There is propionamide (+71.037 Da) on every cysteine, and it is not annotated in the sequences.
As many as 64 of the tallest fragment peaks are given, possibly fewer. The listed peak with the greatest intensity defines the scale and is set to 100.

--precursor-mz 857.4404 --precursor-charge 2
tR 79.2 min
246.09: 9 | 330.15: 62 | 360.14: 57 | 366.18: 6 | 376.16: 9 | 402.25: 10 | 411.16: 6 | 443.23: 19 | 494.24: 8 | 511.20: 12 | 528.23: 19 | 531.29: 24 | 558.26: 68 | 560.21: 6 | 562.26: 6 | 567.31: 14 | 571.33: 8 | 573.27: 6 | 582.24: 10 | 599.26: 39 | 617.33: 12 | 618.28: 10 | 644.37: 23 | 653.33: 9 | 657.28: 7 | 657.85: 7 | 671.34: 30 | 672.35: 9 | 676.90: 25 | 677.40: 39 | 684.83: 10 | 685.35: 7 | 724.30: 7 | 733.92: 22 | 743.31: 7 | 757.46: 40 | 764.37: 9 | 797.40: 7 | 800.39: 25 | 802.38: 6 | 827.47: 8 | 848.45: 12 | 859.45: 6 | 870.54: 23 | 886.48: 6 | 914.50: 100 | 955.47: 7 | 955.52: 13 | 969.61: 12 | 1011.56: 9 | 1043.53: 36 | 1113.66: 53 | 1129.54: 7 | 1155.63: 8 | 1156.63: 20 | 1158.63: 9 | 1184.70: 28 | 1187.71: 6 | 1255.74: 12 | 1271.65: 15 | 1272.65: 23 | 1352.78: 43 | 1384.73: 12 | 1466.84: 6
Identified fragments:
m/z 330.15: b_3
m/z 443.23: b_4
m/z 558.26: b_5
m/z 617.33: y_5
m/z 653.33: b_6-H2O
m/z 671.34: b_6
m/z 800.39: b_7
m/z 848.45: parent-H2O^2
m/z 914.50: y_8
m/z 1043.53: y_9
m/z 1156.63: y_10
m/z 1271.65: y_11
m/z 1272.65: y_11+i
m/z 1384.73: y_12
Match: [Formyl]-AVMIDLEPTVVDEVR, speculative
Measured neutral mass: 1712.866 Da

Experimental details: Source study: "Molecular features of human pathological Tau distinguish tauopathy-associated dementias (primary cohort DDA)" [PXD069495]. The material is from Homo sapiens. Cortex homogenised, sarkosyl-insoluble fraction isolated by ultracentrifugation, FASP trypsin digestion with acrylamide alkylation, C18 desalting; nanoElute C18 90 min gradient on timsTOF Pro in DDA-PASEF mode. Sample details: material: cerebral cortex; clinical group: chronic traumatic encephalopathy; extract: sarkosyl-insoluble fraction. The digestion used trypsin. The instrument used was timsTOF Pro.